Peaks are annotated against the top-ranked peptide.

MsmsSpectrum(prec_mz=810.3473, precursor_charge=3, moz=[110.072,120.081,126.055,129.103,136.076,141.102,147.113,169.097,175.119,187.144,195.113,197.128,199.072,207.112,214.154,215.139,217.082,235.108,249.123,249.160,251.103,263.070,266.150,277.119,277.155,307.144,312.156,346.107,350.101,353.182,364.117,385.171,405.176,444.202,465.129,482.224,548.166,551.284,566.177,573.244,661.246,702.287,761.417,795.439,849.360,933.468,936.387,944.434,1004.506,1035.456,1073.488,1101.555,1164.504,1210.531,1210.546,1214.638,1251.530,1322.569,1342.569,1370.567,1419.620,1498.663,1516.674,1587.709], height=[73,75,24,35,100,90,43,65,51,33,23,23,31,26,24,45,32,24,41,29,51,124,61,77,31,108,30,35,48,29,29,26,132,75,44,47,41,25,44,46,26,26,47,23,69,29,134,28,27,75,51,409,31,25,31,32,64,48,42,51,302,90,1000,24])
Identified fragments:
y1: 147.113
y2: 307.144
y3: 444.202
y4: 573.244
y5: 702.287
y6: 849.360
y7: 936.387
y8: 1035.456
y9: 1164.504
y10: 1251.530
y11: 1322.569
y12: 1419.620
y13: 1516.674
y14: 1587.709
b3: 350.101
b4: 465.129
b5: 566.177
y1-18: 129.103
y13-18: 1498.663
b5-18: 548.166
b6-18: 661.246
internal AP-28: 141.102
internal AP: 169.097
internal TL-28: 187.144
internal PP: 195.113
internal TL-18: 197.128
internal DT-18: 199.072
internal YA-28: 207.112
internal TL: 215.139
internal DT: 217.082
internal YA: 235.108
internal FE-28: 249.123
internal LY-28: 249.160
internal DM(+15.99): 263.070
internal APP: 266.150
internal FE: 277.119
internal LY: 277.155
internal M(+15.99)DT-18: 346.107
internal PPAS: 353.182
internal M(+15.99)DT: 364.117
internal PASE: 385.171
internal PPASE: 482.224
immonium H: 110.072
immonium F: 120.081
immonium Y: 136.076
Match: SDM(+15.99)DTLYAPPASEVSFEEHC(+57.02)K - 99%
Elemental formula: C103H153N25O39S2; Cleavages seen: 17 of 20; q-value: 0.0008; Precursor neutral mass: 2428.020 Da

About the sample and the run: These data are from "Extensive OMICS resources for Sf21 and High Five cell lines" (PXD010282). The study covers Spodoptera frugiperda and Trichoplusia ni. Sample conditions: strain: Sf21; material: cells; extract: tryptic peptides, high pH reversed-phase prefractionated; method: MaxQuant Andromeda peak list, HCD FTMS. Digestion: trypsin. Charge deconvolution was applied to those fragments whose charge was readable.